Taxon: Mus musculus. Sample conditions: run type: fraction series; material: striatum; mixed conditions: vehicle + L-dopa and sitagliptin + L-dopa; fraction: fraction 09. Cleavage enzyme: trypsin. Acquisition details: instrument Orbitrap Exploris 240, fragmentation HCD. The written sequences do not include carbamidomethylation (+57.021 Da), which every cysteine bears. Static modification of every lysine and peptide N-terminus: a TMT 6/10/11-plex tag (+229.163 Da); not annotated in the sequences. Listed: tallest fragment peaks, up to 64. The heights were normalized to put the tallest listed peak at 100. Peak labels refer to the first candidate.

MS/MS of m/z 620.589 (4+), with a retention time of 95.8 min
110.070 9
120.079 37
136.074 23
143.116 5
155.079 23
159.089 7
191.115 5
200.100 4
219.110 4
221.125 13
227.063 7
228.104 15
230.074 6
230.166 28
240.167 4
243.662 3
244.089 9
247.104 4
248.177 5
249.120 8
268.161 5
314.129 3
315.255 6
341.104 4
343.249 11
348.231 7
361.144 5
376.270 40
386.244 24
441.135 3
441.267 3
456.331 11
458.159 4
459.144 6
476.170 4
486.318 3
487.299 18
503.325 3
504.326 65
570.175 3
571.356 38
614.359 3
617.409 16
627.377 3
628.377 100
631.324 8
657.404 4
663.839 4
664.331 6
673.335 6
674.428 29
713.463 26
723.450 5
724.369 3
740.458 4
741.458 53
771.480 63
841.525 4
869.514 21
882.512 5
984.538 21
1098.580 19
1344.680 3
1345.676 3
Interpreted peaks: 120.079 [F immonium]; 136.074 [Y immonium]; 155.079 [internal PG]; 191.115 [internal FA-CO]; 200.100 [internal AQ]; 219.110 [internal FA]; 221.125 [internal TF-CO]; 230.074 [internal DN]; 230.166 [cleaved tag]; 244.089 [internal QD]; 249.120 [internal TF]; 268.161 [internal PGI]; 315.255 [a1]; 343.249 [b1]; 376.270 [y1]; 386.244 [y5++]; 456.331 [b2]; 486.318 [y2-H2O]; 487.299 [y2-NH3]; 504.326 [y2]; 571.356 [b3]; 617.409 [y3]; 628.377 [b4]; 657.404 [y4-NH3]; 674.428 [y4]; 713.463 [a5]; 723.450 [b5-H2O]; 741.458 [b5]; 771.480 [y5]; 841.525 [a6]; 869.514 [b6]; 882.512 [y6-NH3]; 984.538 [b7]; 1098.580 [b8]; 1344.680 [b10-H2O]; 1345.676 [b10-H2O 13C]
First choice: LLDGIQDNYTFAQPGIQK
ID confidence: 0.99
Modifications: only the fixed ones | Monoisotopic mass: 2478.3524 Da | Explained intensity: 84% | Cleavages seen: 13 of 17 | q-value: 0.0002 | Stretches of unproven order: Y9-Q13